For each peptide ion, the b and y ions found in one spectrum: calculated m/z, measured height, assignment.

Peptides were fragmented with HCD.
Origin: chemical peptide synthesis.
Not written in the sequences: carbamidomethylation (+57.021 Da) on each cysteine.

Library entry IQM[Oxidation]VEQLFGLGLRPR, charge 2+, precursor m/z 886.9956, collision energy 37
m=175.119 i=0.33 y1
m=242.150 i=1.00 b2
m=272.172 i=0.53 y2
m=389.185 i=0.20 b3
m=578.851 i=0.31 y10²⁺
m=598.378 i=0.09 y5
m=692.907 i=0.09 y12²⁺
m=768.484 i=0.19 y7
m=915.552 i=0.33 y8
m=1028.636 i=0.17 y9
m=1156.695 i=0.16 y10
m=1285.738 i=0.16 y11

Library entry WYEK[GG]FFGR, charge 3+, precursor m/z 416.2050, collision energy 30
m=175.119 i=0.14 y1
m=190.108 i=0.03 y3²⁺
m=232.140 i=0.48 y2
m=263.642 i=0.03 y4²⁺
m=350.150 i=0.06 b2
m=379.209 i=1.00 y3
m=384.711 i=0.02 y5²⁺
m=479.193 i=0.06 b3
m=526.277 i=0.71 y4
m=530.764 i=0.03 y7²⁺
m=768.415 i=0.10 y5
m=897.458 i=0.04 y6

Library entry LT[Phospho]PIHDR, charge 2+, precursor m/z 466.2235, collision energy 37
m=175.119 i=0.52 y1
m=270.648 i=0.04 y4²⁺
m=290.146 i=0.18 y2
m=295.105 i=0.06 b2
m=319.174 i=0.32 y5²⁺
m=427.205 i=1.00 y3
m=540.289 i=0.73 y4
m=637.342 i=0.92 y5

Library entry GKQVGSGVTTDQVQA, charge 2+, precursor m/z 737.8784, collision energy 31
m=186.124 i=0.26 b2
m=218.114 i=1.00 y2
m=314.182 i=0.19 b3
m=317.182 i=0.25 y3
m=413.251 i=0.38 b4
m=470.272 i=0.14 b5
m=515.762 i=0.07 b11²⁺
m=557.304 i=0.19 b6
m=579.791 i=0.26 b12²⁺
m=614.326 i=0.10 b7
m=629.325 i=0.19 b13²⁺
m=661.315 i=0.04 y6
m=693.355 i=0.09 b14²⁺
m=713.394 i=0.42 b8
m=762.363 i=0.07 y7
m=814.442 i=0.20 b9
m=915.489 i=0.16 b10
m=1030.516 i=0.23 b11
m=1158.575 i=0.60 b12
m=1257.643 i=0.56 b13

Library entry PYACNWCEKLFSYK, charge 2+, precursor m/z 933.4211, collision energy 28
m=147.113 i=0.23 y1
m=261.123 i=0.59 b2
m=310.176 i=0.38 y2
m=332.160 i=0.51 b3
m=397.208 i=0.73 y3
m=492.191 i=0.29 b4
m=544.277 i=0.55 y4
m=606.234 i=0.14 b5
m=657.361 i=0.40 y5
m=661.786 i=0.07 b10²⁺
m=687.829 i=0.04 y10²⁺
m=735.321 i=0.04 b11²⁺
m=767.844 i=0.25 y11²⁺
m=778.837 i=0.07 b12²⁺
m=785.456 i=0.29 y6
m=792.313 i=0.21 b6
m=803.363 i=1.00 y12²⁺
m=860.368 i=0.07 b13²⁺
m=884.895 i=0.47 y13²⁺
m=914.498 i=0.20 y7
m=952.344 i=0.08 b7
m=1074.529 i=0.47 y8
m=1081.387 i=0.13 b8
m=1209.482 i=0.20 b9
m=1260.608 i=0.34 y9
m=1322.566 i=0.25 b10
m=1374.651 i=0.36 y10
m=1469.634 i=0.27 b11
m=1534.682 i=0.26 y11
m=1556.666 i=0.09 b12
m=1605.719 i=0.28 y12

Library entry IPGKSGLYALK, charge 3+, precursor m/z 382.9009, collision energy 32
m=147.113 i=1.00 y1
m=211.144 i=0.03 b2
m=247.652 i=0.06 y4²⁺
m=260.197 i=0.55 y2
m=270.661 i=0.02 b6²⁺
m=331.234 i=0.38 y3
m=396.261 i=0.02 b4
m=408.734 i=0.02 b8²⁺
m=440.269 i=0.09 y8²⁺
m=444.253 i=0.04 b9²⁺
m=468.779 i=0.25 y9²⁺
m=494.297 i=0.35 y4
m=517.306 i=0.49 y10²⁺
m=540.314 i=0.19 b6
m=607.381 i=0.04 y5
m=653.398 i=0.04 b7
m=664.403 i=0.21 y6
m=751.435 i=0.70 y7
m=879.530 i=0.11 y8
m=887.499 i=0.08 b9
m=936.551 i=0.39 y9